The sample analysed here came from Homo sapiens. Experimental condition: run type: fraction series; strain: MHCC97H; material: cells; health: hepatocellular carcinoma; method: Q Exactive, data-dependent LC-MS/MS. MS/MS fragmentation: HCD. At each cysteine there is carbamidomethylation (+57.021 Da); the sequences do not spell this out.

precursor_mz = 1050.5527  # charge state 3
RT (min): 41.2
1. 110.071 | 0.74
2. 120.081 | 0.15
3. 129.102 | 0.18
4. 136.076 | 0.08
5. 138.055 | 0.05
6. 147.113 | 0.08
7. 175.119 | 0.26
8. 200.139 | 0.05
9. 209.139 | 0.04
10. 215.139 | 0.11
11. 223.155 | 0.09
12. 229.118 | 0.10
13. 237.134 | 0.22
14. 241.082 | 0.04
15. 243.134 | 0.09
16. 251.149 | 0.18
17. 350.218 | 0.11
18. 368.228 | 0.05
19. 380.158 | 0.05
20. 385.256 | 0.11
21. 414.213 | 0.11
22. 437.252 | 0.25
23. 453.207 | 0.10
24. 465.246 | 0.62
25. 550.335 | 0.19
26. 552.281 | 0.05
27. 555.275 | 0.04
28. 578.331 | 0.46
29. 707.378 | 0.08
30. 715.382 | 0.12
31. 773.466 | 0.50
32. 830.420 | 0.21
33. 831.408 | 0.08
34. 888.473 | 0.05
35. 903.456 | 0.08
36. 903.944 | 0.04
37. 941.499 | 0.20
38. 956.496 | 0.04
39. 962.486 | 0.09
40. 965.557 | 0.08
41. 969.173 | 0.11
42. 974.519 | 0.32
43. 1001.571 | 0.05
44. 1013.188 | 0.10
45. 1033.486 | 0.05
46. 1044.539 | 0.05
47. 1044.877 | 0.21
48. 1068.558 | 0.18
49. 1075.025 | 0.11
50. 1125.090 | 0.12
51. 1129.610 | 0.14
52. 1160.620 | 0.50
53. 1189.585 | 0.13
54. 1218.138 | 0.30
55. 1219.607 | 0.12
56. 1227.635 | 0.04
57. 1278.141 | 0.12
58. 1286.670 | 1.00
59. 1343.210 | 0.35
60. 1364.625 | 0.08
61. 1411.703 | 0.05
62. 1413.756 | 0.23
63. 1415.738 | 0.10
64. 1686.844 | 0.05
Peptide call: IDVHLHDALGRPHQCGTIQLDFQLPLR (very high)
Formula: C139H221N43O39S
Theoretical neutral mass: 3148.6353 Da
Error: +0.3 ppm
Intensity explained: 74%
Source protein: Threonine--tRNA ligase, mitochondrial (TARS2, Q9BW92)
Observed mass: 3148.636 Da
Order taken from the database: I1-D2, V3-H4, G10-R11, P12-G16, T17-Q19, L20-D21, F22-L24, P25-L26
Ion assignments:
1. 110.071 | 0.74 immonium H
2. 120.081 | 0.15 immonium F
3. 129.102 | 0.18 unassigned
4. 136.076 | 0.08 unassigned
5. 138.055 | 0.05 unassigned
6. 147.113 | 0.08 unassigned
7. 175.119 | 0.26 y1
8. 200.139 | 0.05 unassigned
9. 209.139 | 0.04 int. VH-CO
10. 215.139 | 0.11 int. TI
11. 223.155 | 0.09 int. HL-CO
12. 229.118 | 0.10 b2
13. 237.134 | 0.22 int. VH
14. 241.082 | 0.04 unassigned
15. 243.134 | 0.09 unassigned
16. 251.149 | 0.18 int. HL
17. 350.218 | 0.11 int. VHL
18. 368.228 | 0.05 y3-NH3
19. 380.158 | 0.05 unassigned
20. 385.256 | 0.11 y3
21. 414.213 | 0.11 unassigned
22. 437.252 | 0.25 a4
23. 453.207 | 0.10 unassigned
24. 465.246 | 0.62 b4
25. 550.335 | 0.19 a5
26. 552.281 | 0.05 unassigned
27. 555.275 | 0.04 unassigned
28. 578.331 | 0.46 b5
29. 707.378 | 0.08 unassigned
30. 715.382 | 0.12 b6
31. 773.466 | 0.50 y6
32. 830.420 | 0.21 b7
33. 831.408 | 0.08 unassigned
34. 888.473 | 0.05 unassigned
35. 903.456 | 0.08 unassigned
36. 903.944 | 0.04 b16 2+
37. 941.499 | 0.20 unassigned
38. 956.496 | 0.04 unassigned
39. 962.486 | 0.09 unassigned
40. 965.557 | 0.08 unassigned
41. 969.173 | 0.11 unassigned
42. 974.519 | 0.32 y25 3+
43. 1001.571 | 0.05 y8
44. 1013.188 | 0.10 unassigned
45. 1033.486 | 0.05 unassigned
46. 1044.539 | 0.05 p-H2O 3+
47. 1044.877 | 0.21 p-NH3 3+
48. 1068.558 | 0.18 y18 2+
49. 1075.025 | 0.11 b19 2+
50. 1125.090 | 0.12 y19 2+
51. 1129.610 | 0.14 unassigned
52. 1160.620 | 0.50 y20 2+
53. 1189.585 | 0.13 unassigned
54. 1218.138 | 0.30 y21 2+
55. 1219.607 | 0.12 unassigned
56. 1227.635 | 0.04 b11
57. 1278.141 | 0.12 y22-NH3 2+
58. 1286.670 | 1.00 y22 2+
59. 1343.210 | 0.35 y23 2+
60. 1364.625 | 0.08 unassigned
61. 1411.703 | 0.05 unassigned
62. 1413.756 | 0.23 unassigned
63. 1415.738 | 0.10 unassigned
64. 1686.844 | 0.05 unassigned